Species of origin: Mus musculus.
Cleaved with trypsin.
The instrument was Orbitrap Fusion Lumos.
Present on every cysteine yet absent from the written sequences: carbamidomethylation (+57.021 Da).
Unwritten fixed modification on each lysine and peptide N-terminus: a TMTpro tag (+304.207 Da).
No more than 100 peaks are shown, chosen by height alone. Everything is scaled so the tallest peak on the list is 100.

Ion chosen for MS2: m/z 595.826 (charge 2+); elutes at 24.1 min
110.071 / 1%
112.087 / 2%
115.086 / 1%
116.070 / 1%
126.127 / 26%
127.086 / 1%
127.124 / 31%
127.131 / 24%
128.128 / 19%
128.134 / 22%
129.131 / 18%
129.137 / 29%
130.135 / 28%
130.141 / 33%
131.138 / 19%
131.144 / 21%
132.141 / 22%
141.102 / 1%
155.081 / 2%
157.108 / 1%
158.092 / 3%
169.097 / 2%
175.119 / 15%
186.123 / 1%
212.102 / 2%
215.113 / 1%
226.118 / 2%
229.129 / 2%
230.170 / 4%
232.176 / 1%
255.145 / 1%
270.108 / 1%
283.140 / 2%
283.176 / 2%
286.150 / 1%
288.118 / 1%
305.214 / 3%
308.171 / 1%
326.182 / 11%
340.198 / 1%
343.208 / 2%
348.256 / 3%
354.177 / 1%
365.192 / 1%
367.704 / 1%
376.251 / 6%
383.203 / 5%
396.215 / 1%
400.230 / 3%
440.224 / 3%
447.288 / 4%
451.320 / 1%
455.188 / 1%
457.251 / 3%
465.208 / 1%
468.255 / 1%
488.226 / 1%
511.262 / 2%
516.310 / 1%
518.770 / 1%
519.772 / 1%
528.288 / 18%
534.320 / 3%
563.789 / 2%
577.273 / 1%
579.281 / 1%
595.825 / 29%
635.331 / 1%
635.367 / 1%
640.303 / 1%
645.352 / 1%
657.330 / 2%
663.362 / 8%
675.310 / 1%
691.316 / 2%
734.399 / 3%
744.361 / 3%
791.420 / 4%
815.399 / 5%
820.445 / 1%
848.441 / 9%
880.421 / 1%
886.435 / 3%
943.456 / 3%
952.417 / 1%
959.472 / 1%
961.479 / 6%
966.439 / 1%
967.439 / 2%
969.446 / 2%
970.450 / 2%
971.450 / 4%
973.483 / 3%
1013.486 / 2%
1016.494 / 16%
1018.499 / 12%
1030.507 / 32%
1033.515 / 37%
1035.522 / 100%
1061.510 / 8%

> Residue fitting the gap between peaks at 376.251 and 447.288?
It works out to 71.037, which fits alanine (A) (residue mass 71.037).

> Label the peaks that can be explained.
- y1 +R, 175.119
- y3 +PA, 343.208
- y4 +G, 400.230
- y5 +G, 457.251
- y5++, 229.129
- y6 +A, 528.288
- y7 +E, 657.330
- y8 +S, 744.361
- y9 +A, 815.399
- b1 +A, 376.251
- b2 +A, 447.288
- b3 +S, 534.320
- b4 +E, 663.362
- b5 +A, 734.399
- b6 +G, 791.420
- b7 +G, 848.441
- y1-H2O, 157.108
- y1-NH3, 158.092
- y3-NH3, 326.182
- y4-NH3, 383.203
- y5-NH3, 440.224
- y6-NH3, 511.262
- y7-NH3, 640.303
- b3-H2O, 516.310
- b4-H2O, 645.352
- a1, 348.256
- a4, 635.367
- a7, 820.445
- parent++, 595.825
- internal-GGP, 212.102
- internal-GPA, 226.118
- internal-ASE-H2O, 270.108
- internal-AGGP, 283.140
- internal-ASE, 288.118
- imm(R-NH3), 112.087
- intact tag, 305.214
- tag reporter, 126.127
- tag reporter, 127.124
- tag reporter, 127.131
- tag reporter, 128.128
- tag reporter, 128.134
- tag reporter, 129.131
- tag reporter, 129.137
- tag reporter, 130.135
- tag reporter, 130.141
- tag reporter, 131.138
- tag reporter, 131.144
- tag reporter, 132.141

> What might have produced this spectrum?
#1 AASEAGGPAR - firm, 99%

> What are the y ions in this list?
y1, y3, y4, y5, y6, y7, y8 and y9.

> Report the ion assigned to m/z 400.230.
It is y4 at m/z 400.230: the last 4 residues (GPAR), charge 1+.

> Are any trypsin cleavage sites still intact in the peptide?
Missed sites: 0.